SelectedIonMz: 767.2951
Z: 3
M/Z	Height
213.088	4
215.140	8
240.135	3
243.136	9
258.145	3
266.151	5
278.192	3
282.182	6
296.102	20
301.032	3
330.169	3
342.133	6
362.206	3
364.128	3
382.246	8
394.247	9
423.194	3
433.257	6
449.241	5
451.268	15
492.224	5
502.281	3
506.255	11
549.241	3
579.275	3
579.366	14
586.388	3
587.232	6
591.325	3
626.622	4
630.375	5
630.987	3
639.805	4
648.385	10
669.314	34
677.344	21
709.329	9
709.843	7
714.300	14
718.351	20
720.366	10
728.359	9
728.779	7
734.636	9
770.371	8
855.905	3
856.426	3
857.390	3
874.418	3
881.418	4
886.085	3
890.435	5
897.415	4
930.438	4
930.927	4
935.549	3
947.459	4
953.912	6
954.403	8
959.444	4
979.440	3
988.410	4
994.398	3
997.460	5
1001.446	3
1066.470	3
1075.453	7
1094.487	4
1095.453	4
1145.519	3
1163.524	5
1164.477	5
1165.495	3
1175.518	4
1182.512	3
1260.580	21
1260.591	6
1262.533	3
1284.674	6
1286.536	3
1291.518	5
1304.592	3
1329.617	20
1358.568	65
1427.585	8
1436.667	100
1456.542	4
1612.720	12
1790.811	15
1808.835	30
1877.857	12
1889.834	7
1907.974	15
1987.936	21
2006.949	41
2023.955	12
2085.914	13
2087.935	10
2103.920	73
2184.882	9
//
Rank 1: KS(ph)PVGKS(ph)PPS(ph)TGS(ph)TYGSSQK
How sure: 0.80
Competing matches: KS(ph)PVGKS(ph)PPS(ph)T(ph)GSTYGSSQK, probability 0.15
These differ only in where the modification sits.
From protein: Thyroid hormone receptor-associated protein 3 (THRAP3, Q9Y2W1)
Neutral mass: 2298.863 Da
Fragment matches under the best match: y(2)-NH3+ (258.145), b(2)+ (296.102), b(6)-H2O++ (330.169), y(3)+ (362.206), int S(ph)PV (364.128), int PVGK (382.246), b(4)-H3PO4+ (394.247), y(4)+ (449.241), b(5)-H3PO4+ (451.268), b(4)+ (492.224), y(5)+ (506.255), b(5)+ (549.241), b(6)-H3PO4+ (579.366), y(6)+ (669.314), b(6)+ (677.344), y(13)++ (728.779), parent-H3PO4+++ (734.636), y(7)+ (770.371), y(18)-H3PO4++ (953.912), y(9)+ (994.398), y(10)-H3PO4+ (997.460), y(10)+ (1095.453), y(11)-H3PO4+ (1164.477), y(13)-H3PO4+ (1358.568), y(13)+ (1456.542)

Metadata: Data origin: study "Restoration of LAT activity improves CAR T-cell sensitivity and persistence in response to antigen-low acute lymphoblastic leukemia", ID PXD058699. The origin of the sample is Homo sapiens. The sample was digested using trypsin. The data come from Q Exactive HF-X. Multiply charged fragments may be listed at their singly charged m/z, since the data were charge-deconvoluted.